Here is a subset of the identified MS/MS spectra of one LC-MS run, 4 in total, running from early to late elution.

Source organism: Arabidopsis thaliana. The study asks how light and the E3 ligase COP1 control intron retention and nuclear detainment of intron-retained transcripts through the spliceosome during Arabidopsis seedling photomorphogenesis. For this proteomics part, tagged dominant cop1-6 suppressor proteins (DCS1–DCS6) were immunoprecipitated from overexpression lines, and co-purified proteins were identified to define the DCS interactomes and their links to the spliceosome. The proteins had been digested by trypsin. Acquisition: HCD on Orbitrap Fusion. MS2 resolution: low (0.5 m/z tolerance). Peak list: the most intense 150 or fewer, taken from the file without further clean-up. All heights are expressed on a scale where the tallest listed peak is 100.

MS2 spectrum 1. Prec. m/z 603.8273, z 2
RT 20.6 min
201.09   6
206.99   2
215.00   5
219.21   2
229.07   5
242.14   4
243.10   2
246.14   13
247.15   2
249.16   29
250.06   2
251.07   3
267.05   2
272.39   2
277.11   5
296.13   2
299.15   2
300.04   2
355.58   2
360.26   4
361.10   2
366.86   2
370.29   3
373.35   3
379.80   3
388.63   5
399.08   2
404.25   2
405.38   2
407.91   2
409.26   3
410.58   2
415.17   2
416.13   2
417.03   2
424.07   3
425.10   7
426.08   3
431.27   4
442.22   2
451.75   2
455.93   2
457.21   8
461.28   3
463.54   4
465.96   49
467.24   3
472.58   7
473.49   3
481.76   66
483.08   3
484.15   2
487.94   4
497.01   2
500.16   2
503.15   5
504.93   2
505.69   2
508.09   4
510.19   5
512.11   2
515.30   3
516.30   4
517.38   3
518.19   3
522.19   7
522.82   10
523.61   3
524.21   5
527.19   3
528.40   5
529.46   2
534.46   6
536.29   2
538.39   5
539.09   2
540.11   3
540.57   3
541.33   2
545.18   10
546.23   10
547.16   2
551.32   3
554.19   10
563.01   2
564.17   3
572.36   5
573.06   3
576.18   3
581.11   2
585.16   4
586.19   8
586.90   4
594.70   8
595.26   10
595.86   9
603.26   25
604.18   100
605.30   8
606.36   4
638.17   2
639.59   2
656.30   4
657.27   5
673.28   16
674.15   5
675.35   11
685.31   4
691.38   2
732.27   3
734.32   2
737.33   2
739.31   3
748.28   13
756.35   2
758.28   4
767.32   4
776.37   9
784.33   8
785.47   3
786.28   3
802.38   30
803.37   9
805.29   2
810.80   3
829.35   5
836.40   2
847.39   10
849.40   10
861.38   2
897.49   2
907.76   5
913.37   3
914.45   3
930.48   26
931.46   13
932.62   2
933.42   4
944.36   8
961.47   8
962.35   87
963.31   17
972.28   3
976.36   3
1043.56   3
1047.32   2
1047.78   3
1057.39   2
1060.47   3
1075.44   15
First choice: YLKEQNANVK (0.99)
Modifications: none
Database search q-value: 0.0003
Observed mass: 1205.640 Da
Annotation:
246.14 y2
249.16 a2
277.11 b2
360.26 y3
431.27 y4
465.96 y8²⁺
516.30 b4-H2O
545.18 y5
594.70 parent-H2O²⁺
673.28 y6
674.15 y6+i
776.37 b6
784.33 y7-H2O
785.47 y7-H2O+i
802.38 y7
803.37 y7+i
829.35 b7-H2O
847.39 b7
930.48 y8
931.46 y8+i
944.36 b8-NH3
961.47 b8
1060.47 b9

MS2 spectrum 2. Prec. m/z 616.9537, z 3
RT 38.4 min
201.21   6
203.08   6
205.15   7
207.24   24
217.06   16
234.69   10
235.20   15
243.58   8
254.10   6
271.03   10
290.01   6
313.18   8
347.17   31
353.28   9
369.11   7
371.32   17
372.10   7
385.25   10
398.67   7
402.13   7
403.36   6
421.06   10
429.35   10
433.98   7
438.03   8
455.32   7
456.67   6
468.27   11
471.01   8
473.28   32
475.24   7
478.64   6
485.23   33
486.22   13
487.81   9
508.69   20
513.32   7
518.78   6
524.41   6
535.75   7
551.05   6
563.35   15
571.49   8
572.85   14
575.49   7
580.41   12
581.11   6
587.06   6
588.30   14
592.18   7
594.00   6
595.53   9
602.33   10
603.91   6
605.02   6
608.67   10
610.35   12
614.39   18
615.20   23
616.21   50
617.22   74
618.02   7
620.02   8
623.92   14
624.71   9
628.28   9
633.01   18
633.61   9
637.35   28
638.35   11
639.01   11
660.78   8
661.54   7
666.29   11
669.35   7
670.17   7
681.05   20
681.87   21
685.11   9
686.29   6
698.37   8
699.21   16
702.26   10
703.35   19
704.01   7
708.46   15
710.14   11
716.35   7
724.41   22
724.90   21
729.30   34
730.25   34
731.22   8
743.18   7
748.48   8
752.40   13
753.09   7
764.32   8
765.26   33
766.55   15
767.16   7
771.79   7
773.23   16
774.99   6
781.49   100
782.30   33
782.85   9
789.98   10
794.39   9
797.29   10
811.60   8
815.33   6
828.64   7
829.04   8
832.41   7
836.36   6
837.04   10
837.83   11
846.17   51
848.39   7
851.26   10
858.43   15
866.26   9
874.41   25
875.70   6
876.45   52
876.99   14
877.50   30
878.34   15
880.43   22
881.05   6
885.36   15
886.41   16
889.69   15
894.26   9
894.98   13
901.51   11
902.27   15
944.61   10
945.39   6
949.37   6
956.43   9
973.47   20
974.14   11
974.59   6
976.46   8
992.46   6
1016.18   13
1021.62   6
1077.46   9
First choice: ASENSDRNVFDENPVR (0.99)
Modifications: none
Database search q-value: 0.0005
Observed mass: 1847.839 Da
Annotation:
353.28 y3-H2O
371.32 y3
402.13 b4
468.27 y4-NH3
485.23 y4
486.22 y4+i
614.39 y5
681.05 y11²⁺
724.41 y12²⁺
729.30 y6
781.49 y13²⁺
846.17 y14²⁺
858.43 y7-H2O
874.41 b8
876.45 y7
889.69 y15²⁺
973.47 b9

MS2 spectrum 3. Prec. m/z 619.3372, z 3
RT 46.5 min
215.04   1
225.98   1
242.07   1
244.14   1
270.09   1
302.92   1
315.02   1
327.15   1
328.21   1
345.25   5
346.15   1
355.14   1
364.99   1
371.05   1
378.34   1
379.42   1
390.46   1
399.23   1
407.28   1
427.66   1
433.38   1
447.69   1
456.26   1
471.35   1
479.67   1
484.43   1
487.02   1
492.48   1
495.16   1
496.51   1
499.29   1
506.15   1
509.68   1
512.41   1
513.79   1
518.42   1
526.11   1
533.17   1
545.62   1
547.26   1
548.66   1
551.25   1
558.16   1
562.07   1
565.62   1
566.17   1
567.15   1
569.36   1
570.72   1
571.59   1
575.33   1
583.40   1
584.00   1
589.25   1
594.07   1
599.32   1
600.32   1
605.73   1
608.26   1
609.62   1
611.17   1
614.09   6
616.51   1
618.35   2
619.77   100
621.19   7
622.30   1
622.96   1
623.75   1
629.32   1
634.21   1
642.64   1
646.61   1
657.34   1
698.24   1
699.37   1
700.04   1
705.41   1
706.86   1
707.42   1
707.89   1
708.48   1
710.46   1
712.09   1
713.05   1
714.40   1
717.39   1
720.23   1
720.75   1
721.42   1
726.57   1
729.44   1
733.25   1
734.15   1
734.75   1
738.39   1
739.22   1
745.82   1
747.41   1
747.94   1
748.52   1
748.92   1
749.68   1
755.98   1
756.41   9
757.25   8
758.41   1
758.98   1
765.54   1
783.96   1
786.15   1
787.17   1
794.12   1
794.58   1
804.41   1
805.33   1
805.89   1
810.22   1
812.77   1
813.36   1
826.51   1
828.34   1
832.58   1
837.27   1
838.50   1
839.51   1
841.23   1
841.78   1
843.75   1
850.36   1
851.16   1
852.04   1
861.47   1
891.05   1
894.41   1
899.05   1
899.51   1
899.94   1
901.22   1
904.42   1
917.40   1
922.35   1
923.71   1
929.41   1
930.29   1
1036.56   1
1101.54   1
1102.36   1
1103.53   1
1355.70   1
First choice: RLEISRPSLADASDIGR (0.99)
Modifications: none
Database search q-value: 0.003
Observed mass: 1854.990 Da
Annotation:
345.25 y3
378.34 b6²⁺
399.23 b3
512.41 b4
547.26 y5
599.32 b5
729.44 y14²⁺
733.25 y7
738.39 b6-NH3
739.22 b6-NH3+i
756.41 b14²⁺
804.41 y8
899.51 y9-H2O
1101.54 y11
1102.36 y11+i

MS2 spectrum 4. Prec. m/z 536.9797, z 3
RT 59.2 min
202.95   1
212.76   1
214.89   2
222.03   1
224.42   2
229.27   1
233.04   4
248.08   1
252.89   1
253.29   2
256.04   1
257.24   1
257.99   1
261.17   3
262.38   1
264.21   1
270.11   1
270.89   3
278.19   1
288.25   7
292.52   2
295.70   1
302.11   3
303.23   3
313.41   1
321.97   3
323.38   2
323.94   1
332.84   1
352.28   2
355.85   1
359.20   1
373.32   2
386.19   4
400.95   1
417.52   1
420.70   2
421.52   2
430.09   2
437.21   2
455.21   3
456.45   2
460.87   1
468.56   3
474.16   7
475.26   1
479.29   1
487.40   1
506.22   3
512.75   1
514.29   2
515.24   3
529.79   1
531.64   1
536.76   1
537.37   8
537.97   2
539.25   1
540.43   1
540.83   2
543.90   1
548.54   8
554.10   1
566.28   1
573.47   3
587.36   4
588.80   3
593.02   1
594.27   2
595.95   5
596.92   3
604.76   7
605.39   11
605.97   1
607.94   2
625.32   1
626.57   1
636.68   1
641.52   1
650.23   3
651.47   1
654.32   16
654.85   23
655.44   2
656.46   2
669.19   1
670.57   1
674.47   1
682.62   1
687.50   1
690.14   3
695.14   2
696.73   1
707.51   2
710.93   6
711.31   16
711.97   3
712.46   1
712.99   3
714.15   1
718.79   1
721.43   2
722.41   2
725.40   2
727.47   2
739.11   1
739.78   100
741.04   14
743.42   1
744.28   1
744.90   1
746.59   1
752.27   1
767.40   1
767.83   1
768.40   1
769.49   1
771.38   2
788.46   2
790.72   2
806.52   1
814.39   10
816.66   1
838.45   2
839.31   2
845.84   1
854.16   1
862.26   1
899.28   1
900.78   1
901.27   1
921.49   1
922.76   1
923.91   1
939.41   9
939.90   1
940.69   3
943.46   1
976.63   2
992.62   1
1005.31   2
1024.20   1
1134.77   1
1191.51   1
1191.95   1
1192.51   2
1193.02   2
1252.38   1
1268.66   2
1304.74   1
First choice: MGLVLRPAPSIGELR (0.99)
Modifications: none
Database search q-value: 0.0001
Observed mass: 1607.917 Da
Annotation:
288.25 y2
302.11 b3
386.19 y7²⁺
474.16 y4
475.26 y4+i
514.29 b5
548.54 y10²⁺
587.36 y5
604.76 y11²⁺
654.85 y12²⁺
711.31 y13²⁺
739.78 y14²⁺
771.38 y7
838.45 b8
939.41 y9
1192.51 b12